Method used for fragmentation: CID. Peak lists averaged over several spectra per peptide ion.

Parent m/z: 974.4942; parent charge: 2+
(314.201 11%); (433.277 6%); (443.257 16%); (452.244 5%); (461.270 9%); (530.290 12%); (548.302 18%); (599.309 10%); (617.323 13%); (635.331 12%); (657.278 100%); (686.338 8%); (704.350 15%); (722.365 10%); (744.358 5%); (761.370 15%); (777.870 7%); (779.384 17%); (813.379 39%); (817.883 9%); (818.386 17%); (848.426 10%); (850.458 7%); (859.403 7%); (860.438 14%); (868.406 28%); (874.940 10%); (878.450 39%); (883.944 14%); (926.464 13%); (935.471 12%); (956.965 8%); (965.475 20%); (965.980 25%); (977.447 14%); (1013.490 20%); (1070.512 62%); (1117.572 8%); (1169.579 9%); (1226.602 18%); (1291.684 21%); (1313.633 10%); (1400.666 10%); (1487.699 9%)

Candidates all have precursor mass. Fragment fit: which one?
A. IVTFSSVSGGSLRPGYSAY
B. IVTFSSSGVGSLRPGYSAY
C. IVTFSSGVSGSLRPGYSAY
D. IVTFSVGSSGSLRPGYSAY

Option: B; peptide: IVTFSSSGVGSLRPGYSAY.

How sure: high, 99%
Ions assigned: y6 (657.28) | y10 (1070.51) | y7 (813.38) | b9 (878.45) | y17²⁺ (868.41) | parent-H2O²⁺ iso1 (965.98) | b13 (1291.68) | y9 (1013.49) | parent-H2O²⁺ (965.48) | b5 (548.30) | y12 (1226.60) | y16²⁺ iso1 (818.39) | b8 (779.38) | b4-H2O (443.26) | b7-H2O (704.35) | b8-H2O (761.37) | b9-H2O (860.44) | b18²⁺ (883.94) | y8 (926.46) | b6-H2O (617.32) | b5-H2O (530.29) | b6 (635.33) | b10 (935.47) | b3 (314.20) | b7 (722.37) | y14 (1400.67) | b17²⁺ (848.43) | y13 (1313.63) | b18-H2O²⁺ (874.94) | y11 (1169.58) | y16²⁺ (817.88) | y15 (1487.70) | b4 (461.27) | b12-H2O (1117.57) | y17-H2O²⁺ (859.40) | a9 (850.46) | a4 (433.28)